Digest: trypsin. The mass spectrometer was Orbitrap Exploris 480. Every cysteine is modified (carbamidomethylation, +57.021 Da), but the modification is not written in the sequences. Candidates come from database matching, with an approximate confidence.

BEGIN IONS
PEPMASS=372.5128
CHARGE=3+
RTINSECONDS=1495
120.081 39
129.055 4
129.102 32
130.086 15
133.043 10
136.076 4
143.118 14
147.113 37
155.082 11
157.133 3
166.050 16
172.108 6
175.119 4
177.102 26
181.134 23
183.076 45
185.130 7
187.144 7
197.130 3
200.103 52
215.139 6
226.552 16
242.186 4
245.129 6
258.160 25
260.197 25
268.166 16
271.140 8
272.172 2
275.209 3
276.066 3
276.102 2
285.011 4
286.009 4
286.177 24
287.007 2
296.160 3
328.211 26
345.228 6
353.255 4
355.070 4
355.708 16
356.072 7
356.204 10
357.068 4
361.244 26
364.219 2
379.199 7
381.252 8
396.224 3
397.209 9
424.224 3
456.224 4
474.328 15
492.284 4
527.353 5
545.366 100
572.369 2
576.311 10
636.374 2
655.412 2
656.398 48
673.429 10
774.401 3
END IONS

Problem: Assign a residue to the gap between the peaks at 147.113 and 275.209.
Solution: The distance between the peaks is 128.096, which fits the residue mass of lysine (K), 128.095.

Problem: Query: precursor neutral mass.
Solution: 1114.517 Da, where the mass equals 3 times (m/z − 1.00728).

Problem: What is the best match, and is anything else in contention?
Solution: GFCDTLM[Oxidation]KK
Reliability: 95%

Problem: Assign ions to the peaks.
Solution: 120.08: immonium F; 129.10: y1-H2O; 130.09: y1-NH3; 133.04: immonium C(cam); 147.11: y1; 177.10: a2; 268.17: y4++; 275.21: y2; 424.22: y7-CH4SO++; 456.22: y7++; 636.37: y5
Probably mixed in: AQALTIK, 2+, precursor 372.73. Ions: 200.10: b2; 260.20: y2; 271.14: b3; 361.24: y3; 474.33: y4; 545.37: y5; 673.43: y6